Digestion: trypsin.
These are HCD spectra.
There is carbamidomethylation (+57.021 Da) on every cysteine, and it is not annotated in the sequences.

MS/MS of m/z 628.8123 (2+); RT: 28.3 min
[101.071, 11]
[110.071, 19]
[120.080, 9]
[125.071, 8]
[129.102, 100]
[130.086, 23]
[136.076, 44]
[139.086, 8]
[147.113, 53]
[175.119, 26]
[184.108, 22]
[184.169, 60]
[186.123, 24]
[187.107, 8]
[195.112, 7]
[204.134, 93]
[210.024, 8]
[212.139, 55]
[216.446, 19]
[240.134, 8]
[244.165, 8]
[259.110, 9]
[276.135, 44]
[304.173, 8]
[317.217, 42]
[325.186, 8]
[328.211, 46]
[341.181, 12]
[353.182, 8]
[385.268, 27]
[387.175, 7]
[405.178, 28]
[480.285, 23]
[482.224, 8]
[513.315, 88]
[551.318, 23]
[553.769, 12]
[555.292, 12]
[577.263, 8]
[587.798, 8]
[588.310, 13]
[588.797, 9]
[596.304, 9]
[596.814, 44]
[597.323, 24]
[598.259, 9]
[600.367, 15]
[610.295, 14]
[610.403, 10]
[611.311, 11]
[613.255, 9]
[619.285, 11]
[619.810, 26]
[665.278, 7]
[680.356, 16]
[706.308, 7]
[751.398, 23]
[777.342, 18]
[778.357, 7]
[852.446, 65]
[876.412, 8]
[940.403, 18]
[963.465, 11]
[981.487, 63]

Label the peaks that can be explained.
147.11,y1
204.13,y2
317.22,y3
480.29,y4
551.32,y5
680.36,y6
751.40,y7
852.45,y8
981.49,y9
555.29,y10++
276.14,b2
405.18,b3
577.26,b5
706.31,b6
777.34,b7
940.40,b8
129.10,y1-H2O
130.09,y1-NH3
186.12,y2-H2O
187.11,y2-NH3
963.47,y9-H2O
212.14,b2-CH4SO
259.11,b2-NH3
341.18,b3-CH4SO
876.41,b8-CH4SO
596.81,p-CH4SO++
619.81,p-H2O++
136.08,immonium Y

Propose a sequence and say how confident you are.
M[Oxidation]KETAEAYLGK - 0.99

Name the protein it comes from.
Endoplasmic reticulum chaperone BiP (Hspa5, P20029), residues 154 to 164.

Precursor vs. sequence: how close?
Compared with the calculated m/z (628.8132), the error amounts to -1.4 ppm.

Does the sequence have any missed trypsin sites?
Yes; the enzyme missed 1, after K2.